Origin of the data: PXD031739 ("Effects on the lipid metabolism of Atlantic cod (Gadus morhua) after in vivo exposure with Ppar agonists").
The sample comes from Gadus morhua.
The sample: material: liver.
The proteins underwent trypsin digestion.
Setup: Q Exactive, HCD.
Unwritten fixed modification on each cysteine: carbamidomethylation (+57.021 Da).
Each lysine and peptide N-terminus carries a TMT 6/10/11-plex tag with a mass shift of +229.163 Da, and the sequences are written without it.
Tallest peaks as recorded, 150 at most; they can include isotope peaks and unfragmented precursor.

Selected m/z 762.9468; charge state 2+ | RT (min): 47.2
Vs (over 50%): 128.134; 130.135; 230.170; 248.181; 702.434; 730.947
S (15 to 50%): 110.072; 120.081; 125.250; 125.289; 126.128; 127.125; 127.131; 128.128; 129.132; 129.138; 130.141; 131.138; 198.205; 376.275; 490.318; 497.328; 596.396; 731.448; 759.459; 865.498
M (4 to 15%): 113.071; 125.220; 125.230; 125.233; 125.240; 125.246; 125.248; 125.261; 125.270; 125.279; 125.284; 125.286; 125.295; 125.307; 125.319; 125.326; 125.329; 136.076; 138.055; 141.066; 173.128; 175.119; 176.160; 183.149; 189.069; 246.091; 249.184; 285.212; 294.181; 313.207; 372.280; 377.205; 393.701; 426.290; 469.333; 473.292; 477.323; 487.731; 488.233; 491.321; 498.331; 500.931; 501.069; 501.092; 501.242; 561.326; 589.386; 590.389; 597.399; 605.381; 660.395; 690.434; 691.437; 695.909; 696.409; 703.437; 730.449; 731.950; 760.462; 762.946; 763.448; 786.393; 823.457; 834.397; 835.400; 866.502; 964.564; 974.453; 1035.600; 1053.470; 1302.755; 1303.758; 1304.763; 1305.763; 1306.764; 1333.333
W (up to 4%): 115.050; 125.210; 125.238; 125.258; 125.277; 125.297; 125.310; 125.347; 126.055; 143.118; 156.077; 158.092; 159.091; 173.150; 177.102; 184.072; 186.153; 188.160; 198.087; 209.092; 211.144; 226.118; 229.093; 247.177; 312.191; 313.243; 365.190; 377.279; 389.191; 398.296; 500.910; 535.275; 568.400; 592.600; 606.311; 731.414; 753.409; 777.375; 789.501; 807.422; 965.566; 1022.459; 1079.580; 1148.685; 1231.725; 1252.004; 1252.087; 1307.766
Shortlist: {"M(ox)LAVYPQTK": "almost certain"}
Formula: C64[13C]8H119N13[15N]2O18S | Monoisotopic mass: 1523.8787 Da | Explained intensity: 55% | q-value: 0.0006 | Protein's organism: Gadus morhua
Peak labels: 126.13 tag reporter; 127.13 tag reporter; 127.13 tag reporter; 128.13 tag reporter; 128.13 tag reporter; 129.13 tag reporter; 129.14 tag reporter; 130.14 tag reporter; 130.14 tag reporter; 131.14 tag reporter; 136.08 Y immonium; 230.17 whole tag; 376.28 y1; 377.21 b1; 377.28 y1 isotope; 426.29 b2-CH4SO; 477.32 y2; 497.33 b3-CH4SO; 498.33 b3-CH4SO isotope; 561.33 b3; 596.40 b4-CH4SO; 597.40 b4-CH4SO isotope; 605.38 y3; 660.40 b4; 702.43 y4; 703.44 y4 isotope; 730.95 prec-CH4SO++; 731.45 prec-CH4SO++ isotope; 731.95 prec-CH4SO++ 2nd isotope; 759.46 b5-CH4SO; 760.46 b5-CH4SO isotope; 762.95 prec++; 763.45 prec++ isotope; 823.46 b5; 865.50 y5; 866.50 y5 isotope; 964.56 y6; 965.57 y6 isotope; 1035.60 y7; 1148.69 y8